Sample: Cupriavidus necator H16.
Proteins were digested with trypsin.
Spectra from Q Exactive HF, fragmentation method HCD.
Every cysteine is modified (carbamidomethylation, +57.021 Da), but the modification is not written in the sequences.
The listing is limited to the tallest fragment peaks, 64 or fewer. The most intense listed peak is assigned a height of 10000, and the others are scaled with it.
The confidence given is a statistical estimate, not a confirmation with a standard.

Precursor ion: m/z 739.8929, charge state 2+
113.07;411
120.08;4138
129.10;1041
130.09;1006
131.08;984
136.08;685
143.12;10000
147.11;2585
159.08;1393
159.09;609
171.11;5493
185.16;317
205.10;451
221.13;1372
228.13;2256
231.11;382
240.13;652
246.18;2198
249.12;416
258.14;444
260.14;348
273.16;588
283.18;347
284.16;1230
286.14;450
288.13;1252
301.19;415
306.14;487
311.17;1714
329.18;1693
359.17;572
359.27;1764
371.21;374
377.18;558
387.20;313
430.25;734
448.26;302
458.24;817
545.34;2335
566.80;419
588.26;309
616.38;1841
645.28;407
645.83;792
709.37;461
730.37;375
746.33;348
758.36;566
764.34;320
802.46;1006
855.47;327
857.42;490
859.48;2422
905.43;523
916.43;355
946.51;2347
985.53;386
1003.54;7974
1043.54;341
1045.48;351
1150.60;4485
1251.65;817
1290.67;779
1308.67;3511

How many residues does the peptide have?
Residues: 14.

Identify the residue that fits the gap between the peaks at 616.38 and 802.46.
Measured gap 186.08 versus residue mass 186.08: a match to tryptophan (W).

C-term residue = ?
That is lysine (K).

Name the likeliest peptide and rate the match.
AVGTFGSGWAWLVK
Reliability: very high, 99%

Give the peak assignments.
147.11 (y1), 246.18 (y2), 359.27 (y3), 545.34 (y4), 616.38 (y5), 802.46 (y6), 859.48 (y7), 430.25 (y7(2+)), 946.51 (y8), 1003.54 (y9), 1150.60 (y10), 1251.65 (y11), 1308.67 (y12), 171.11 (b2), 228.13 (b3), 329.18 (b4), 129.10 (y1-18), 130.09 (y1-17), 985.53 (y9-18), 566.80 (y10-18(2+)), 1290.67 (y12-18), 645.83 (y12-18(2+)), 311.17 (b4-18), 458.24 (b5-18), 916.43 (b10-18), 143.12 (a2), 301.19 (a4), 131.08 (internal GT-28), 159.08 (internal GT), 205.10 (internal FG), 221.13 (internal TF-28), 231.11 (internal TF-18), 240.13 (internal VGT-18), 249.12 (internal TF), 258.14 (internal VGT), 288.13 (internal GTF-18), 306.14 (internal GTF), 371.21 (internal AWL), 120.08 (F immonium), 159.09 (W immonium)

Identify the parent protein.
Superoxide dismutase (sodA, Q0KE13), residues 115 to 128.

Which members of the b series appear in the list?
b2, b3 and b4.